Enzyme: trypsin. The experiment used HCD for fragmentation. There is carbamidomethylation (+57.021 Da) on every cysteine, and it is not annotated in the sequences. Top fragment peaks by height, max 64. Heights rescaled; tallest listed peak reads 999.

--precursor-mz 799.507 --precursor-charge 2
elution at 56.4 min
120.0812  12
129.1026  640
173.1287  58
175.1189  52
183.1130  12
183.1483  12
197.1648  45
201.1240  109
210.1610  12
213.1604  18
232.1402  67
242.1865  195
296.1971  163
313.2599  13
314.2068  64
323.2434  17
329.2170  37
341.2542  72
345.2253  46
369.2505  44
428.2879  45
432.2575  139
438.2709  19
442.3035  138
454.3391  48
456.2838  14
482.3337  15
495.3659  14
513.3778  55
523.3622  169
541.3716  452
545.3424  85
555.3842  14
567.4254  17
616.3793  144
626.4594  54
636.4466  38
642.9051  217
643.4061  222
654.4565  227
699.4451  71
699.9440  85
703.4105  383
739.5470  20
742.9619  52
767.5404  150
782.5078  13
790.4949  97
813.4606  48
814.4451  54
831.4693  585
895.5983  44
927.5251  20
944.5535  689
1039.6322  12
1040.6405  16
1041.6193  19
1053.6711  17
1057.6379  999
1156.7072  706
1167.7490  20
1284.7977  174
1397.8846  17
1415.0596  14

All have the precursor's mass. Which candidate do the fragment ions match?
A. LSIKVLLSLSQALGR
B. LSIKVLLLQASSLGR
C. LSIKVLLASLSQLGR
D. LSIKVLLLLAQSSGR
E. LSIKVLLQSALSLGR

The answer is E. Looking at matched b and y ions, we get 18 for A, 19 for B, 18 for C, 17 for D and 24 for E.

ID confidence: 99%
Labelled peaks: 175.1189 [y1 +R], 232.1402 [y2 +G], 345.2253 [y3 +L], 432.2575 [y4 +S], 545.3424 [y5 +L], 616.3793 [y6 +A], 703.4105 [y7 +S], 831.4693 [y8 +Q], 944.5535 [y9 +L], 1057.6379 [y10 +L], 1156.7072 [y11 +V], 1284.7977 [y12 +K], 642.9051 [y12^2], 1397.8846 [y13 +I], 699.4451 [y13^2], 742.9619 [y14^2 +S], 201.1240 [b2 +LS], 314.2068 [b3 +I], 442.3035 [b4 +K], 541.3716 [b5 +V], 654.4565 [b6 +L], 767.5404 [b7 +L], 895.5983 [b8 +Q], 1053.6711 [b10 +SA], 813.4606 [y8-H2O], 814.4451 [y8-NH3], 927.5251 [y9-NH3], 1039.6322 [y10-H2O], 183.1130 [b2-H2O], 296.1971 [b3-H2O], 523.3622 [b5-H2O], 636.4466 [b6-H2O], 173.1287 [a2], 513.3778 [a5], 626.4594 [a6], 739.5470 [a7], 790.4949 [prec-H2O^2], 213.1604 [int VL], 242.1865 [int IK], 329.2170 [int SIK], 341.2542 [int IKV], 428.2879 [int SIKV], 454.3391 [int IKVL], 643.4061 [y12^2 isotope], 699.9440 [y13^2 isotope]